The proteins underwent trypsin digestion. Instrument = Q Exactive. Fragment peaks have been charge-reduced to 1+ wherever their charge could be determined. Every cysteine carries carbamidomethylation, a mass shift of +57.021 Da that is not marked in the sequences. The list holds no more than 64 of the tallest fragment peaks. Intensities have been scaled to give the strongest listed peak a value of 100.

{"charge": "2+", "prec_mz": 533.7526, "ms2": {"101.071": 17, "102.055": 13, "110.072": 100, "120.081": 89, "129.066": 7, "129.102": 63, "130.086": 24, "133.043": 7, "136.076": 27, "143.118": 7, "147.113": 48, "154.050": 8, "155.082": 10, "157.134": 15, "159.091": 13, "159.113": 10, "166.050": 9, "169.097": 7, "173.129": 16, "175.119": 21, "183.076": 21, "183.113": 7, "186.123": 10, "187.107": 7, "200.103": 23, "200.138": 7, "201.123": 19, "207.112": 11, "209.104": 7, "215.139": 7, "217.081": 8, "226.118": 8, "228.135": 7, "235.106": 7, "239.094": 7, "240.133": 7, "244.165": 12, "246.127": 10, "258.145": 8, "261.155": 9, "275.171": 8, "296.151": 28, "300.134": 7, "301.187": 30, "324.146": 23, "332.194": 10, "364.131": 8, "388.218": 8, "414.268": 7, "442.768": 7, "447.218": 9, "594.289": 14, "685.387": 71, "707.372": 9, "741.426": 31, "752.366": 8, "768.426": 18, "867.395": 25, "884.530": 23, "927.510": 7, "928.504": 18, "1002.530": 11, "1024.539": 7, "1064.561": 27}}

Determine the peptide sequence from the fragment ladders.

The precursor m/z of 533.7526 at charge 2+ translates to a neutral mass of 1065.491 Da.

In the y series, reading runs from the C-terminus and begins at water plus a proton (19.018):
y1 147.113: +128.095 = K
y2 261.155: +114.042 = N
y3 332.194: +71.039 = A
y4 447.218: +115.024 = D
y5 594.289: +147.071 = F
y6 707.372: +113.083 = L/I
y7 867.395: +160.023 = C(+57.02)
Intact peptide (MH+) less the final y ion: 199.10 = a mass that would fit A + Q

That gives [gap 199.10]CLFDANK; these steps do not settle the rest. Each L may be isoleucine.

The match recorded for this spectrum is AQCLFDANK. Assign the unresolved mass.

AQ weighs 199.096, for the gap of 199.10.
Its calculated mass is 1065.491 Da, and the precursor gives 1065.491.

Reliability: confident, 99%
Ions assigned:
* 120.081 = immonium F
* 129.102 = y1-H2O
* 147.113 = y1
* 867.395 = y7
* 130.086 = y1-NH3
* 200.103 = b2
* 183.076 = b2-NH3
* 101.071 = immonium Q
* 594.289 = y5
* 332.194 = y3
* 261.155 = y2
* 707.372 = y6
* 447.218 = y4
* 133.043 = immonium C(cam)